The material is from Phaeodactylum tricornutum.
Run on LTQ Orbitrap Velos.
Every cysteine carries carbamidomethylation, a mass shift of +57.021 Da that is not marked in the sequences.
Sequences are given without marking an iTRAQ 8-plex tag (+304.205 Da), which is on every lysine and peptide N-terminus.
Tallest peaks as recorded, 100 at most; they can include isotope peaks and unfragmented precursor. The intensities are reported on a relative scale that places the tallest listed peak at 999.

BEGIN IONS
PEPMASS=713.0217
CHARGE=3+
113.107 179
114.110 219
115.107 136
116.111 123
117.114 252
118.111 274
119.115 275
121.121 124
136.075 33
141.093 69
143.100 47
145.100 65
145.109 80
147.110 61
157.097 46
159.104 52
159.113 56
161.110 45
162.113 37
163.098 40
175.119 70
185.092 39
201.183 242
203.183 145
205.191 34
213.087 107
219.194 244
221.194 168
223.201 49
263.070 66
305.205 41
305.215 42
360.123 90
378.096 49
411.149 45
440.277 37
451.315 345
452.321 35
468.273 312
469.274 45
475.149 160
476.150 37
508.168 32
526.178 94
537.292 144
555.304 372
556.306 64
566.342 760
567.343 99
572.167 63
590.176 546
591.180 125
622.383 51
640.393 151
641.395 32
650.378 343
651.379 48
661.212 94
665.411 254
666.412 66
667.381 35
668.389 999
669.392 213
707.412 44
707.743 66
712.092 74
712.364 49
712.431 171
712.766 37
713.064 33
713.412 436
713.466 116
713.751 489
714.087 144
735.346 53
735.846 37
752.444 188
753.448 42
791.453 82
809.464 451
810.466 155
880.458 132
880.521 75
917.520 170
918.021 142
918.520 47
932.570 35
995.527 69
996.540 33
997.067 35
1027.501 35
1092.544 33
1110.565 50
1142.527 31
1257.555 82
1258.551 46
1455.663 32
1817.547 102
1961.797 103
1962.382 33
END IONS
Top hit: YSLPDM(ox)DDAGSVDK
Match probability: 95%
Modifications: oxidation on M6 | Formula: C77[13C]14H145N21[15N]2O33S | Mass error: -3.4 ppm | Share of listed intensity explained: 66% | Bonds covered: 12 of 13 | Residues whose order the peaks leave open: P4-D5
Interpreted peaks: [(668.389, "b3"), (566.342, "y2"), (590.176, "internal-PDM(ox)DD"), (809.464, "y5"), (555.304, "b2"), (451.315, "y1"), (650.378, "b3-H2O"), (468.273, "b1"), (119.115, "reporter ion"), (118.111, "reporter ion"), (665.411, "y3"), (117.114, "reporter ion"), (114.110, "reporter ion"), (669.392, "b3+i"), (752.444, "y4"), (113.107, "reporter ion"), (475.149, "internal-PDM(ox)D"), (810.466, "y5+i"), (640.393, "a3"), (537.292, "b2-H2O"), (115.107, "reporter ion"), (880.458, "b5"), (591.180, "internal-PDM(ox)DD+i"), (121.121, "reporter ion"), (116.111, "reporter ion"), (213.087, "internal-PD"), (567.343, "y2+i"), (661.212, "internal-PDM(ox)DDA"), (360.123, "internal-PDM(ox)"), (791.453, "y5-H2O"), (1257.555, "b8"), (995.527, "y7"), (263.070, "internal-DM(ox)"), (666.412, "y3+i"), (556.306, "b2+i"), (378.096, "internal-DM(ox)D"), (651.379, "b3-H2O+i"), (1258.551, "b8+i"), (469.274, "b1+i"), (305.215, "cleaved tag"), (753.448, "y4+i"), (185.092, "internal-PD-CO"), (440.277, "a1"), (476.150, "internal-PDM(ox)D+i"), (1027.501, "b6"), (452.321, "y1+i"), (136.075, "imm. Y"), (996.540, "y7+i"), (1092.544, "y8-H2O"), (641.395, "a3+i"), (1142.527, "b7")]